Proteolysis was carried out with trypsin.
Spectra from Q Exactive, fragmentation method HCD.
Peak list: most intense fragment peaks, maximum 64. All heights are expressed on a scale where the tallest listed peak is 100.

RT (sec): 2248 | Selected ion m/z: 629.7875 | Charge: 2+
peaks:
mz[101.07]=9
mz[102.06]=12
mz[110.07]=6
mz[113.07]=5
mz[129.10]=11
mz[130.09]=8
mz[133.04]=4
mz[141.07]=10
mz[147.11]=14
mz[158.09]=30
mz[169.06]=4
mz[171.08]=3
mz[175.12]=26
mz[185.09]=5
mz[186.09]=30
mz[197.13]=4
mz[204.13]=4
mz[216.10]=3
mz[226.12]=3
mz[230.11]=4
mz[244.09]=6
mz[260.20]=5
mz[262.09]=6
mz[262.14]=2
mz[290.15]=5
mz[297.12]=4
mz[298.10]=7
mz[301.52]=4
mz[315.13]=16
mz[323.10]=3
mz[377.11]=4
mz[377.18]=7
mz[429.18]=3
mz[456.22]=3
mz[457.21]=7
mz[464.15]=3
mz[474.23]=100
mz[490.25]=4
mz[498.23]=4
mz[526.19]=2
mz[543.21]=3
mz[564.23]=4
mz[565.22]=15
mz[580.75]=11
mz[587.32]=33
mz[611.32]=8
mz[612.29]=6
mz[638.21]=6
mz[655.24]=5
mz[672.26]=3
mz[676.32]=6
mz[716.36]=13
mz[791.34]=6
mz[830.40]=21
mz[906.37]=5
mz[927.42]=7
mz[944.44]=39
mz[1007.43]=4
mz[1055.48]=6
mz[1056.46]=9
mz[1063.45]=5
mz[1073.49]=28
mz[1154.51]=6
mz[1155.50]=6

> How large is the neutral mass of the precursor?
1257.560 Da [(m/z − 1.00728) × 2].

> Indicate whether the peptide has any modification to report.
No.

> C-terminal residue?
Residue: arginine (R).

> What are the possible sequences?
NAENNELPSDR, probability 99%

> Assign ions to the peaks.
y4 474.23
y8 944.44
y5 587.32
a2 158.09
b2 186.09
y9 1073.49
y1 175.12
y7 830.40
b3 315.13
y6 716.36
imm E 102.06
y9-NH3 1056.46
y4-NH3 457.21
y3 377.18
y8-NH3 927.42
b3-NH3 298.10
int(EN) 244.09
y9-H2O 1055.48
b6-NH3 655.24
int(PS) 185.09
y2 290.15
b2-NH3 169.06
b3-H2O 297.12
y4-H2O 456.22
b5 543.21
int(EN-CO) 216.10
b4 429.18
b6 672.26
b5-NH3 526.19
Another precursor seems to contribute: QLHQSC(+57.02)QTDDGEDDLK, 3+, precursor 630.27. Ions: y1 147.11, y2 260.20, y4 490.25, y6 676.32, y7 791.34, y8 906.37